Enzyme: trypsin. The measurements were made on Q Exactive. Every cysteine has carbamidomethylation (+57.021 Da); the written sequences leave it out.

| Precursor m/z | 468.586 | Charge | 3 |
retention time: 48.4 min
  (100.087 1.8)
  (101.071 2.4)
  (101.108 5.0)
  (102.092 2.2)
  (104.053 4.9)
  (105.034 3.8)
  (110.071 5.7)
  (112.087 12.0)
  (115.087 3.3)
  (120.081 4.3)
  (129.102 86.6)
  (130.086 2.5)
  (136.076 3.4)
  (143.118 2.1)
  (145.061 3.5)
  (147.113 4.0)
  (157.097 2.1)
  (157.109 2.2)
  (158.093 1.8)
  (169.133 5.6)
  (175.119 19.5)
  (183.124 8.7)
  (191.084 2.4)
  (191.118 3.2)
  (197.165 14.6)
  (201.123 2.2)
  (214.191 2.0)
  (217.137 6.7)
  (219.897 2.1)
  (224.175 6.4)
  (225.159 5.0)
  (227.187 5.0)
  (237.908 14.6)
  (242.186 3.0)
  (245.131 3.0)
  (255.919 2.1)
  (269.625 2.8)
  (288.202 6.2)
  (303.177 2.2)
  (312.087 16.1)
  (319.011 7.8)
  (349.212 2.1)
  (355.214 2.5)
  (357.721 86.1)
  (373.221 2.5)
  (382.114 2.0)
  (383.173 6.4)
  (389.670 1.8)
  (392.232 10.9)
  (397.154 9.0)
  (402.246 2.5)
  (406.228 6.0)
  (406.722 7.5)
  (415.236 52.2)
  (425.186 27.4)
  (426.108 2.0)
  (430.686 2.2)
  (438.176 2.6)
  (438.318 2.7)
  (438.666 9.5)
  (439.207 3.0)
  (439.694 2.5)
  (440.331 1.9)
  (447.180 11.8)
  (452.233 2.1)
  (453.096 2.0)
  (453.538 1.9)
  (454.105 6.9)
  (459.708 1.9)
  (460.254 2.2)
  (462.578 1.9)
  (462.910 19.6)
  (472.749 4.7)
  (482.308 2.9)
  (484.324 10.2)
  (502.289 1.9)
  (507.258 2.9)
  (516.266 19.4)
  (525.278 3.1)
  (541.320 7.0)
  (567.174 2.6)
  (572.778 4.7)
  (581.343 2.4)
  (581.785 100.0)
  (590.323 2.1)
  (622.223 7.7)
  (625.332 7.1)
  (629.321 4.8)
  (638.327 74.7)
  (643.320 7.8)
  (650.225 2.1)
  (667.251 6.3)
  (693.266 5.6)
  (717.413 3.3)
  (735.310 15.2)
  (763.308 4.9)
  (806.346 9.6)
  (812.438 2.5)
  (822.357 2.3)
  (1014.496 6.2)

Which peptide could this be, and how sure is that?
  KLMSDN[Deamidated]GVRVQR [confident, 99%]

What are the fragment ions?
- imm Q, 101.071
- a1, 101.108
- imm M, 104.053
- imm R-NH3, 112.087
- internal GV-CO, 129.102
- internal GV, 157.097
- y1-H2O, 157.109
- y1-NH3, 158.093
- y1, 175.119
- a2, 214.191
- internal LM-CO, 217.137
- b2-H2O, 224.175
- b2-NH3, 225.159
- b2, 242.186
- internal LM, 245.131
- y2, 303.177
- y6-NH3²⁺, 349.212
- b3-H2O, 355.214
- y6²⁺, 357.721
- y3, 402.246
- y7-NH3²⁺, 406.722
- y7²⁺, 415.236
- b4, 460.254
- precursor-H2O³⁺, 462.578
- precursor-NH3³⁺, 462.910
- y8²⁺, 472.749
- y9-H2O²⁺, 507.258
- y9²⁺, 516.266
- y4-NH3, 541.320
- y10-H2O²⁺, 572.778
- y10²⁺, 581.785
- y11-H2O²⁺, 629.321
- y11²⁺, 638.327
- y7-NH3, 812.438
- y9-NH3, 1014.496

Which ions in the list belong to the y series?
y1, y2, y3, y6, y7, y8, y9, y10 and y11.

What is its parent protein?
Succinate--CoA ligase [GDP-forming] subunit beta, mitochondrial (SUCLG2, Q96I99, Homo sapiens), residues 47 to 58.

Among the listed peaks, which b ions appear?
b2 and b4.

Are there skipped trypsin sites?
It contains 2, located after K1 and R9.